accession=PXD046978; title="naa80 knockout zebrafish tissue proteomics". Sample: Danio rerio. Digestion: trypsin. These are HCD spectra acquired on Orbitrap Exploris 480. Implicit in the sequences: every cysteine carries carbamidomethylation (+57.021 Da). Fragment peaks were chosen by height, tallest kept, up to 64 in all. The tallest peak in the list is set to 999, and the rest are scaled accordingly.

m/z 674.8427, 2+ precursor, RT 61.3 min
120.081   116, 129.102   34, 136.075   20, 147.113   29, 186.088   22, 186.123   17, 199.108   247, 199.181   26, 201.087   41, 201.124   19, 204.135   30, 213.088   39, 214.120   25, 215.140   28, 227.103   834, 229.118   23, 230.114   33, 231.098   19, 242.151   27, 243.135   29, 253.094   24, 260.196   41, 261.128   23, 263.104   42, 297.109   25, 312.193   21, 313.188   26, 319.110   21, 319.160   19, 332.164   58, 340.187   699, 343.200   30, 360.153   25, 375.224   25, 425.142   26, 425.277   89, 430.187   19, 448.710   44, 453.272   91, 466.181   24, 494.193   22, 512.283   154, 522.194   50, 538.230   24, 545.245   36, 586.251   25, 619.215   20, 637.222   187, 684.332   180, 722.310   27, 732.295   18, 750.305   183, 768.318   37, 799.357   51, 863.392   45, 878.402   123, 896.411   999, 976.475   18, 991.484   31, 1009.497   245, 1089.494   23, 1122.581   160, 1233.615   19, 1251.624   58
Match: PEILPDGDHDLK (confidence 99%)
Chemical formula: C59H93N15O21
Monoisotopic mass: 1347.6670 Da
Bonds covered: 10 of 11
Specificity: one end was not made by the enzyme
Order not fixed by the main ion series: G7-D8
Labelled peaks: 147.113: y1, 260.196: y2, 375.224: y3, 512.283: y4, 684.332: y6, 799.357: y7, 896.411: y8, 448.710: y8^2, 1009.497: y9, 1122.581: y10, 1251.624: y11, 227.103: b2, 340.187: b3, 453.272: b4, 1089.494: b10, 545.245: b10^2, 129.102: y1-H2O, 878.402: y8-H2O, 991.484: y9-H2O, 1233.615: y11-H2O, 199.108: a2, 312.193: a3, 425.277: a4, 201.124: internal-DL-CO, 213.088: internal-PD, 215.140: internal-EI-CO, 229.118: internal-DL, 243.135: internal-EI, 253.094: internal-DH, 425.142: internal-DGDH, 522.194: internal-PDGDH, 637.222: internal-PDGDHD